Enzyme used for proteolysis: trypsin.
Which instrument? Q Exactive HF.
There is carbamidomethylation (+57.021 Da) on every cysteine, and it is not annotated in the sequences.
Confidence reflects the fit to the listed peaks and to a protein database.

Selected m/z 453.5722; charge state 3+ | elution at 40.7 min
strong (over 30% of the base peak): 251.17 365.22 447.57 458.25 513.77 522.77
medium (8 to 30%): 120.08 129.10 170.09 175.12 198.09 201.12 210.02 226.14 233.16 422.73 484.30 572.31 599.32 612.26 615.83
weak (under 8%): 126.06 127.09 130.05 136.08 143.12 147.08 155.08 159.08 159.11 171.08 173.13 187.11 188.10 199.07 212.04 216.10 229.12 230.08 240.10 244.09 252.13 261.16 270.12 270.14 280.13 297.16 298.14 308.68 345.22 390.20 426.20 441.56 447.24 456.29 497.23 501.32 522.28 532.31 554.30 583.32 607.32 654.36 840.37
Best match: QSVRTPDDVVSR (toss-up, 60%)
Ions assigned:
m/z 175.12: y1
m/z 522.77: y9++
m/z 615.83: y11++
m/z 216.10: b2
m/z 572.31: b5
m/z 513.77: y9-H2O++
m/z 198.09: b2-H2O
m/z 199.07: b2-NH3
m/z 297.16: b3-H2O
m/z 298.14: b3-NH3
m/z 554.30: b5-H2O
m/z 188.10: a2
m/z 447.57: precursor-H2O+++